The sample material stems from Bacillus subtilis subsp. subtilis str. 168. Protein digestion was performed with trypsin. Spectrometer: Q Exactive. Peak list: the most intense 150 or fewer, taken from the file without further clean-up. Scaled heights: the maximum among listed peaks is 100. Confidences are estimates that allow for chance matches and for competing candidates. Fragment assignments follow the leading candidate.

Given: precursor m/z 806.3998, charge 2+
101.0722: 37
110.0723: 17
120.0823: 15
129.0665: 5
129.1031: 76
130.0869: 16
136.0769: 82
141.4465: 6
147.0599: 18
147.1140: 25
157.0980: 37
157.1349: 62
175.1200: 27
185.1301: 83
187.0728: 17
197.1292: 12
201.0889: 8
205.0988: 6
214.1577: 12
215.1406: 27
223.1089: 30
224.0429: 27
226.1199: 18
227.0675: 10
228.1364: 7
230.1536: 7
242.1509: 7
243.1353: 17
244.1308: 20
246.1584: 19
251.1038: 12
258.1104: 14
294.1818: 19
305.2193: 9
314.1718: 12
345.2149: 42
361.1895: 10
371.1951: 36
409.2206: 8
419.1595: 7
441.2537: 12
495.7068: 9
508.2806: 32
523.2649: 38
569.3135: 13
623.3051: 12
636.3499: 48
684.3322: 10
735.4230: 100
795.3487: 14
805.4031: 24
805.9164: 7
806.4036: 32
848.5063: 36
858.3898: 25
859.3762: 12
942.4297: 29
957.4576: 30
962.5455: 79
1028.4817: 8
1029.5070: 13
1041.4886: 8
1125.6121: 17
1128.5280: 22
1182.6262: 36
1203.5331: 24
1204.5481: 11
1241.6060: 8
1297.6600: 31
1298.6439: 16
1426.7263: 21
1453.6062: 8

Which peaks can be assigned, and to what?
147.1140 [y1], 345.2149 [y3], 508.2806 [y4], 623.3051 [y5], 795.3487 [y7], 942.4297 [y8], 1041.4886 [y9], 1128.5280 [y10], 1241.6060 [y11], 243.1353 [b2], 371.1951 [b3], 129.1031 [y1-H2O], 130.0869 [y1-NH3], 230.1536 [y2-H2O], 215.1406 [a2], 806.4036 [parent(2+)], 101.0722 [Q immonium], 120.0823 [F immonium], 136.0769 [Y immonium]

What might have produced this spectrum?
LEQLSVFGN(+0.98)DYPTK
Probability correct: 98%
Competing matches: none